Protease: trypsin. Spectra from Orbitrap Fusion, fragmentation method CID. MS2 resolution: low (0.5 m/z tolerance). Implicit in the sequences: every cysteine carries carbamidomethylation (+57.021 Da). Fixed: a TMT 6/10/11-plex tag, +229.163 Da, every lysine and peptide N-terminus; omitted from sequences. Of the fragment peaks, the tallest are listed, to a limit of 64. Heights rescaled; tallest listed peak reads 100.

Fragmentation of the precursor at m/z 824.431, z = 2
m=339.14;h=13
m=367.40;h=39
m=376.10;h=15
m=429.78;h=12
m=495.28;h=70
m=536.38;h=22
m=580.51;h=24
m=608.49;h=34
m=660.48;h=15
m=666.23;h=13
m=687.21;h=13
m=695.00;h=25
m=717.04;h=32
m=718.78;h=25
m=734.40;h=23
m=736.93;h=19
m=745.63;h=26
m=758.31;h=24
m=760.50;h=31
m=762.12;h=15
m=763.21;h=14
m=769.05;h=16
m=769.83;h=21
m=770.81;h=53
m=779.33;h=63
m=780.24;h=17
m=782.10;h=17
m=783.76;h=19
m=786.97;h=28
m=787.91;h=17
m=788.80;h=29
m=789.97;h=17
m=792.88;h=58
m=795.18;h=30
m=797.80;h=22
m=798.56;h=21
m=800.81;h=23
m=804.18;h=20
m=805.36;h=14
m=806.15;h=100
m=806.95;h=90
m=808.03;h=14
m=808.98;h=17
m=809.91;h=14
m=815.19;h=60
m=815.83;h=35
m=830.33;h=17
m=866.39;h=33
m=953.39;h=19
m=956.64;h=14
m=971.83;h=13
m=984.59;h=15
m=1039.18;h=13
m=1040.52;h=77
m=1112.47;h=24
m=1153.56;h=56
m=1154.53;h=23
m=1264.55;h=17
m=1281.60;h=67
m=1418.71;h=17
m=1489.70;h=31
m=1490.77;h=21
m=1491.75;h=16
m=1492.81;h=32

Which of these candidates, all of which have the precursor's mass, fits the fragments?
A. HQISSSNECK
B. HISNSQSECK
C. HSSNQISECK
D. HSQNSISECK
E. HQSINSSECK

Option A. The counts of b and y ions that match are 14 for A, 5 for B, 6 for C, 6 for D and 10 for E.

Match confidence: near certain, 99%
Assigned peaks: 339.14 [a1], 367.40 [b1], 495.28 [b2], 536.38 [y2], 580.51 [a3], 608.49 [b3], 779.33 [y4], 780.24 [y4 13C], 815.19 [parent-H2O²⁺], 866.39 [y5], 953.39 [y6], 1040.52 [y7], 1112.47 [b8], 1153.56 [y8], 1154.53 [y8 13C], 1264.55 [y9-NH3], 1281.60 [y9]